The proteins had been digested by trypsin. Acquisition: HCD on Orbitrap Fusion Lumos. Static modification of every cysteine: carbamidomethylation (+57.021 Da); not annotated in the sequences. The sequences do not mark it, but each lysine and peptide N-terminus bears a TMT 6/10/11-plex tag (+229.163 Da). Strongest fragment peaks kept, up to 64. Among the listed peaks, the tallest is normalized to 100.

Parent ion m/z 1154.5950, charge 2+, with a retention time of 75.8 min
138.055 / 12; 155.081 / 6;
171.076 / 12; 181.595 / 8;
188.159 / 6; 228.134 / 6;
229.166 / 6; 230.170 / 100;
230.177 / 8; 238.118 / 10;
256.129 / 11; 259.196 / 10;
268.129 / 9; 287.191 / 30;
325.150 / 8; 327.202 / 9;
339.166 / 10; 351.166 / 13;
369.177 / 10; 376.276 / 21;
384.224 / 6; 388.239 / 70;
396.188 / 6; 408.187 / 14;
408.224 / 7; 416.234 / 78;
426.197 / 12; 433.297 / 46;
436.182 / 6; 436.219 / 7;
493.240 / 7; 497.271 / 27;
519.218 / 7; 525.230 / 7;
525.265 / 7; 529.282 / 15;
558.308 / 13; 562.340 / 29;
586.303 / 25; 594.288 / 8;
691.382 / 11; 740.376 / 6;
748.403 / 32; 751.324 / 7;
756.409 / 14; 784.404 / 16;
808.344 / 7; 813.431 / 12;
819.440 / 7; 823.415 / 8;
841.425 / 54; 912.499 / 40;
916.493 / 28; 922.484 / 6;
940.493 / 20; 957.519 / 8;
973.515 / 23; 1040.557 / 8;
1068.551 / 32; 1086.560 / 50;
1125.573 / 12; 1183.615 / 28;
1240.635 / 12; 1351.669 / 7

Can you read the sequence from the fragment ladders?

The uncharged mass of the precursor at m/z 1154.5950 (2+) is 2307.175 Da.

y-ion series, C-terminus onward, starting at 19.018 (water plus a proton):
y1 376.276: +357.258 = K(+229.16)
y2 433.297: +57.021 = G
y3 562.340: +129.043 = E
y4 691.382: +129.042 = E
y5 748.403: +57.021 = G
y6 819.440: +71.037 = A
y7 916.493: +97.053 = P
y8 973.515: +57.022 = G
y9 1086.560: +113.045 = P(+15.99)
y10 1183.615: +97.055 = P
y11 1240.635: +57.020 = G
Step from the final y ion to the whole peptide (MH+): 1067.55 = a stretch that the mass alone does not identify

b series read N-terminus first; origin at a proton (1.007):
b1 287.191: +286.184 = G with the terminal +229.16
b2 416.234: +129.043 = E
b3 529.282: +113.048 = P(+15.99)
b4 586.303: +57.021 = G
b6 784.404: +198.101 = tentatively P + T, order unknown
b7 841.425: +57.021 = G
b8 940.493: +99.068 = V
b9 1068.551: +128.058 = Q
b10 1125.573: +57.022 = G

Partial sequence: GEP[Oxidation]G[gap 198.101]GVQGPP[Oxidation]GPAGEEGK.

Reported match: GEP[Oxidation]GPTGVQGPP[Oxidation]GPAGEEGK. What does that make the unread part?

Gap 198.101 -> PT (198.100)
The peptide's calculated mass is 2307.175 Da.

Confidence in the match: fairly confident, 90%
Labelled peaks: internal-GP at 155.081, internal-P[Oxidation]G at 171.076, internal-VQ at 228.134, intact tag at 230.170, internal-GPT-H2O at 238.118, internal-GPT at 256.129, a1 at 259.196, internal-P[Oxidation]GP at 268.129, b1 at 287.191, internal-GPP[Oxidation]G at 325.150, internal-P[Oxidation]GPA at 339.166, internal-P[Oxidation]GPT at 369.177, y1 at 376.276, a2 at 388.239, internal-QGPP[Oxidation] at 396.188, b2 at 416.234, internal-P[Oxidation]GPTG at 426.197, y2 at 433.297, internal-PP[Oxidation]GPA at 436.219, internal-PP[Oxidation]GPAG at 493.240, internal-P[Oxidation]GPAGE at 525.230, internal-P[Oxidation]GPTGV at 525.265, b3 at 529.282, a4 at 558.308, y3 at 562.340, b4 at 586.303, y4 at 691.382, y5 at 748.403, a6 at 756.409, b6 at 784.404, a7 at 813.431, y6 at 819.440, b7-H2O at 823.415, b7 at 841.425, a8 at 912.499, y7 at 916.493, b8-H2O at 922.484, b8 at 940.493, y8 at 973.515, a9 at 1040.557, b9 at 1068.551, y9 at 1086.560, b10 at 1125.573, y10 at 1183.615, y11 at 1240.635, y12-NH3 at 1351.669